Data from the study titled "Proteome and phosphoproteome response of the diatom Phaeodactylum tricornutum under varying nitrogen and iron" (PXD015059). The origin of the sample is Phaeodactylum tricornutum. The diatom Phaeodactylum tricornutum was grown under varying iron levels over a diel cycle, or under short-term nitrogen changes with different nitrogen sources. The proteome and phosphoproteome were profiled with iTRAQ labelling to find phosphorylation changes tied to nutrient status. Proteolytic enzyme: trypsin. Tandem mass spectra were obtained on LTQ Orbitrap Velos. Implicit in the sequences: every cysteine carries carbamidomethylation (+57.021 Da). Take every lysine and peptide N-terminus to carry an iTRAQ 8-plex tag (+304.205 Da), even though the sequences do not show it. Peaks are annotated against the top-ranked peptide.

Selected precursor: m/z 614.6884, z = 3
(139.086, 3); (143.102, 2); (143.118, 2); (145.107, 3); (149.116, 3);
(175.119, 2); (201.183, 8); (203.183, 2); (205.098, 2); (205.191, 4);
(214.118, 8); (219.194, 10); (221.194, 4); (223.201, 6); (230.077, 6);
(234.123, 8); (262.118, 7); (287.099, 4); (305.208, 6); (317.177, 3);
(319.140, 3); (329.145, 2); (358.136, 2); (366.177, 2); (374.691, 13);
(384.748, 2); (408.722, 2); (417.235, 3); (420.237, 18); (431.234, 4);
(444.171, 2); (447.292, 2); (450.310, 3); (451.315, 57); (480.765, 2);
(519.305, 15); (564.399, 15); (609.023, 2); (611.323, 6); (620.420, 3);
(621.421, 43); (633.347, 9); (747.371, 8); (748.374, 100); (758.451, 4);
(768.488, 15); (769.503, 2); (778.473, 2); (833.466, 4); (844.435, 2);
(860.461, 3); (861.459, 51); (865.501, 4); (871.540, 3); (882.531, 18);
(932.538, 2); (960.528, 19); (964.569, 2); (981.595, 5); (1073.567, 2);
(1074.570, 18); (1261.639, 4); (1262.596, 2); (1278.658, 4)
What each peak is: 451.32 = y1, 564.40 = y2, 621.42 = y3, 768.49 = y4, 384.75 = y4^2, 882.53 = y5, 981.60 = y6, 420.24 = b1, 519.31 = b2, 633.35 = b3, 748.37 = b4, 861.46 = b5, 960.53 = b6, 1074.57 = b7, 1278.66 = b9, 865.50 = y5-NH3, 964.57 = y6-NH3, 844.44 = b5-NH3, 1261.64 = b9-NH3, 833.47 = a5, 205.10 = int(FG), 214.12 = int(VN), 230.08 = int(ND), 234.12 = int(NF-CO), 262.12 = int(NF), 319.14 = int(NFG), 329.15 = int(VND)
Best match: DVNDIVNFGIK (confident, 99%)
Modifications: only the fixed ones
Chemical formula: C69[13C]14H136N20[15N]2O24
Calculated monoisotopic mass: 1841.0508 Da
Mass error: -4.0 ppm
Bonds covered: 10 of 10
Source protein: Pyruvate kinase (PK4, Q2TSW7)
Location: 209-219
Organism: Phaeodactylum tricornutum
Stretches of unproven order: none